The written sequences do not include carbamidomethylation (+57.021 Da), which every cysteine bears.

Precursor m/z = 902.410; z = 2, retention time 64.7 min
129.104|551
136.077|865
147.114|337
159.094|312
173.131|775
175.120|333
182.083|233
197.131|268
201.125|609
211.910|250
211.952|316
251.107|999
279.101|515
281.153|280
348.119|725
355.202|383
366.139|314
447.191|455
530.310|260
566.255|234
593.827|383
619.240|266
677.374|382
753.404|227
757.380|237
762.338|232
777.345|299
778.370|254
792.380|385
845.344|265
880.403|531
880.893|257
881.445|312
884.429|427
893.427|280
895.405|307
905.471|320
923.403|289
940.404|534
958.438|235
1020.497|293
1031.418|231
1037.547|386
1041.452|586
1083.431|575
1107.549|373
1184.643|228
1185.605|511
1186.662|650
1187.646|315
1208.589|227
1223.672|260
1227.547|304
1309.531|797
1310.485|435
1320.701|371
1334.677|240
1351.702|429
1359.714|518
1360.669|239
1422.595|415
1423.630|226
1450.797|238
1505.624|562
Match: DYSVTYGHCPEITVY
Estimated confidence: secure, 99%
Modified residues: only the fixed ones
Molecular formula: C81H114N18O27S
Source protein: Carboxypeptidase D (CPD, O75976)
Residues: 1167-1181
Peptide ends: one end was not made by the enzyme
Fragment annotation: {"immonium Y": 136.077, "y1": 182.083, "a2": 251.107, "b2": 279.101, "y2": 281.153, "b3-H2O": 348.119, "b3": 366.139, "b4-H2O": 447.191, "b5": 566.255, "b13++": 762.338, "a8": 895.405, "b8": 923.403, "b9": 1083.431, "b11": 1309.531}

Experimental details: Sample organism: Homo sapiens. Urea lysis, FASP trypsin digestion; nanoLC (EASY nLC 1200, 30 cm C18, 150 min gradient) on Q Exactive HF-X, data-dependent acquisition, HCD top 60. Sample conditions: strain: HK-2; material: cells; treatment: sodium oxalate. The protease used was trypsin. Fragmentation = HCD.